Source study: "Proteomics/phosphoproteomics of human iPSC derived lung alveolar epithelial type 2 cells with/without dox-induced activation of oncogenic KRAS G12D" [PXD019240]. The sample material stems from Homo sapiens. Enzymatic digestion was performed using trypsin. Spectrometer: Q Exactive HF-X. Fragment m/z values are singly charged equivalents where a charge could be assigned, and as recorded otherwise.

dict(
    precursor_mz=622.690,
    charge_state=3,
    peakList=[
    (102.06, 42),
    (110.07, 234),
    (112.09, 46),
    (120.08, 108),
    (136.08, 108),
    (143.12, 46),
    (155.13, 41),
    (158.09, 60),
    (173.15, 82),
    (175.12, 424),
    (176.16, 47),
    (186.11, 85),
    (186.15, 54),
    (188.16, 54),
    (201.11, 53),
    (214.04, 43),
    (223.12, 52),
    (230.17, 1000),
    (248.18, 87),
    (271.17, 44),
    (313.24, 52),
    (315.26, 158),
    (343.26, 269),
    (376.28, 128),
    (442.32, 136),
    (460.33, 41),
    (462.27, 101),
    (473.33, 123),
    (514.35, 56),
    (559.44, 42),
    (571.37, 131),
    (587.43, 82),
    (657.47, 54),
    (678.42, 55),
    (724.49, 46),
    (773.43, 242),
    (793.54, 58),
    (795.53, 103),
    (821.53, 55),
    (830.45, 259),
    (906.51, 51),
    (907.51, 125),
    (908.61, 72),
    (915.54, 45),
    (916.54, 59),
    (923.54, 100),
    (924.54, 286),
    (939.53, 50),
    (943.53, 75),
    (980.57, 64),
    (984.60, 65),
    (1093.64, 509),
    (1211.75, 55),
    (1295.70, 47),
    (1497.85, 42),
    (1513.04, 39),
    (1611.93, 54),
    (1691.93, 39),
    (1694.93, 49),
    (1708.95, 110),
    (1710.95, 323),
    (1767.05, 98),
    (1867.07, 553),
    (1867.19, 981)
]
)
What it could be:
1) (tmt)-LK(succ)SDGIPMYK(tmt)R, 90%
Molecular formula: C78[13C]8H142N18[15N]2O23S
Theoretical neutral mass: 1865.0487 Da
Cleavages seen: 6 of 10
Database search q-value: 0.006
Organism: Homo sapiens
Precursor neutral mass: 1865.048 Da
Stretches of unproven order: S3-D4, P7-K10
Ion assignments: 175.12 = y1, 923.54 = y5, 462.27 = y5++, 1093.64 = y7, 1295.70 = y9, 343.26 = b1, 571.37 = b2, 773.43 = b4, 830.45 = b5, 943.53 = b6, 158.09 = y1-NH3, 678.42 = y3-NH3, 906.51 = y5-NH3, 315.26 = a1, 915.54 = a6, 112.09 = R-NH3 immonium, 136.08 = Y immonium, 230.17 = cleaved tag